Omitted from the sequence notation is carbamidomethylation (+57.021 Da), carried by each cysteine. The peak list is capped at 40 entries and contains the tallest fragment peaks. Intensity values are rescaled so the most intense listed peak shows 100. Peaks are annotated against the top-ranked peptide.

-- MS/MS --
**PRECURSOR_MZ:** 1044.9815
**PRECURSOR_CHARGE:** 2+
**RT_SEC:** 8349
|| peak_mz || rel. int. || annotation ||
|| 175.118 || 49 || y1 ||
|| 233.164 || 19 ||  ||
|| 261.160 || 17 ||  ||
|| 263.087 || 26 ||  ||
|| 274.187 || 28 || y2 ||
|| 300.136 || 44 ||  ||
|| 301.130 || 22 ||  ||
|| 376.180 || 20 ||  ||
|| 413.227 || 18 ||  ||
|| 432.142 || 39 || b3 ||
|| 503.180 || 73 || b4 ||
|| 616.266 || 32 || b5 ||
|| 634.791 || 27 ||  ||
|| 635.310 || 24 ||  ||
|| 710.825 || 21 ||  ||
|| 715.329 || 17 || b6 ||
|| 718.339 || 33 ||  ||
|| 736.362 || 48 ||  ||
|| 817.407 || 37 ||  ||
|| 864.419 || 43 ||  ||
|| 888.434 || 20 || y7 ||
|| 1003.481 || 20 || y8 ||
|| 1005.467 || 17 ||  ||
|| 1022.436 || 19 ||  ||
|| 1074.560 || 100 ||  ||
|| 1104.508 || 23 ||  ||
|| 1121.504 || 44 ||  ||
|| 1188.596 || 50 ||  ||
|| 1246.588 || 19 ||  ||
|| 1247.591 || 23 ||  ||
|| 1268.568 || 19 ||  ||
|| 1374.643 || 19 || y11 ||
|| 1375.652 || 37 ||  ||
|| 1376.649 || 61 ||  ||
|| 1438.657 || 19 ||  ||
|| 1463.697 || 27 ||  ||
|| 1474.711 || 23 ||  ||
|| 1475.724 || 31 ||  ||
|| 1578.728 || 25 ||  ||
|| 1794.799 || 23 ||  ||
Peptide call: [Acetyl]-MEEALVEELDDEEQLVR - 0.99
PTMs: acetylation on the N-terminus
Formula: C87H141N21O36S
Precursor error: -4.0 ppm
Cleavages seen: 8 of 16
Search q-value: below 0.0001
Observed mass: 2087.948 Da
Stretches of unproven order: M1-E3, E7-L9, D11-L15
Likely interfering peptide: AFADALEVIPMALSENSGMNPIQTMTEVR, charge 3, m/z 1045.84; its peaks: b7 718.339, y6 736.362, b8 817.407, y7 864.419, y9 1074.560, y10 1188.596, y13 1463.697

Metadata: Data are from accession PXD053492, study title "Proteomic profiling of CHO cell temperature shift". Origin (species): Cricetulus griseus. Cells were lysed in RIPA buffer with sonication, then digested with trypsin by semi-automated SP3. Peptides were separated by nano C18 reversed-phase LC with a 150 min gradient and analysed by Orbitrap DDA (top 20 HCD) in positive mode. Experimental condition: strain: CHO-K1 (monoclonal antibody producing); material: cells; medium: SFM-II; treatment: temperature shift to 31 °C. Digestion: trypsin. Instrument used: Orbitrap Eclipse. Fragmentation used: HCD.